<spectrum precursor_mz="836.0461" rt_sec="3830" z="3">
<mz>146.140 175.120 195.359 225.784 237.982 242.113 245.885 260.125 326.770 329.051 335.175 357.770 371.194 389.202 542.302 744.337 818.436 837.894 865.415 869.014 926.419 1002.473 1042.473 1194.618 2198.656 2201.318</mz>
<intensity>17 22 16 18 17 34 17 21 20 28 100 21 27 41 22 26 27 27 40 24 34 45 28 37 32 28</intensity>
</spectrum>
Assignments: 175.12 y(1); 865.42 y(7); 1002.47 y(8); 744.34 y(12)++; 926.42 y(15)++; 1042.47 y(17)++; 260.13 b(3); 242.11 b(3)-H2O
Top candidate: STAYMTHQVFNSHHSETEMLR
Match confidence: highly likely, 90%
Elemental formula: C106H160N32O35S2
Theoretical neutral mass: 2505.1165 Da
Share of listed intensity explained: 33%
Bond coverage: 7 of 20
Protein: Glycine dehydrogenase (decarboxylating) (gcvP, Q6MPZ6)
Position in protein: 467-487
Organism: Bdellovibrio bacteriovorus
Precursor neutral mass: 2505.116 Da
Residues whose order the peaks leave open: S1-A3, M5-T6, H7-V9, F10-H13, S15-L20

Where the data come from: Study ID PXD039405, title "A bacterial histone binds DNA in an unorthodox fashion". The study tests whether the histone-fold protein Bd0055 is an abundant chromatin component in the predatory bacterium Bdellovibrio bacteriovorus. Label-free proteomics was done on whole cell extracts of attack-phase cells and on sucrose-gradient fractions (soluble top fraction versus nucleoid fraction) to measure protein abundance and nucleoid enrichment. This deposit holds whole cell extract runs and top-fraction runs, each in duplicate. Recorded for this sample: organism: Bdellovibrio bacteriovorus; material: cells; extract: whole cell extract; method: Q Exactive, HCD, 120 min gradient. Digest: trypsin. Fragmentation | HCD.